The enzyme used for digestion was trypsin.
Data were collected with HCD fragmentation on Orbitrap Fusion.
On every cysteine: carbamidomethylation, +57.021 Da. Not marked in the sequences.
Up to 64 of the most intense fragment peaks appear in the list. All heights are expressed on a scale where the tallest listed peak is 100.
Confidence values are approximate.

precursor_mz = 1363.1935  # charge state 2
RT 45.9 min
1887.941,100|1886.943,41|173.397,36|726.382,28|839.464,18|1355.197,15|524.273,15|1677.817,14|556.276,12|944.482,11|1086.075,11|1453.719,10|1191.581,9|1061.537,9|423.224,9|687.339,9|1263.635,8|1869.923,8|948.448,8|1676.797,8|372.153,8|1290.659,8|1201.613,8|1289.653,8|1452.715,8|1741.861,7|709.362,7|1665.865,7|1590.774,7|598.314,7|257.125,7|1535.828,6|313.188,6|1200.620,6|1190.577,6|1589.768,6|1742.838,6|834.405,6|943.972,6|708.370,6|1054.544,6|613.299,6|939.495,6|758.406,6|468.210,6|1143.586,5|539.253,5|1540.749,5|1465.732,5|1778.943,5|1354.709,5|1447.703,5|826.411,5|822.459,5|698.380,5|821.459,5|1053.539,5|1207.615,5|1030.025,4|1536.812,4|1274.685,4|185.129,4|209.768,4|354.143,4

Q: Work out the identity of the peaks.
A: 423.224 y3 +FEK; 524.273 y4 +T; 687.339 y5 +Y; 834.405 y6 +F; 948.448 y7 +N; 1061.537 y8 +L; 1190.577 y9 +E; 1289.653 y10 +V; 1452.715 y11 +Y; 1589.768 y12 +H; 1676.797 y13 +S; 1886.943 y15 +PI; 943.972 y15++; 185.129 b2 +AI; 313.188 b3 +Q; 556.276 b5 +QD; 726.382 b7 +LG; 839.464 b8 +I; 1535.828 b14; 1869.923 y15-NH3; 539.253 b5-NH3; 708.370 b7-H2O; 821.459 b8-H2O; 1143.586 b20-NH3++; 257.125 QQ internal; 372.153 QQD internal; 822.459 b8-H2O iso1; 944.482 y15++ iso1; 1290.659 y10 iso1; 1453.719 y11 iso1; 1590.774 y12 iso1

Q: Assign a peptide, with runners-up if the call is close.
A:
  AIQQDLGIPISHYVELNFYTFEK, 0.98

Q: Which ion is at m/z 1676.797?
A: m/z 1676.797: y13, the last 13 residues (SHYVELNFYTFEK), charge 1+.

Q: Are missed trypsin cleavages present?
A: Zero.

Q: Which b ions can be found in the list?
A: b2, b3, b5, b7, b8 and b14.

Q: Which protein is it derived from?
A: Putative transcriptional regulator YvhJ (yvhJ, A0A0D8FXJ1), residues 168 to 190.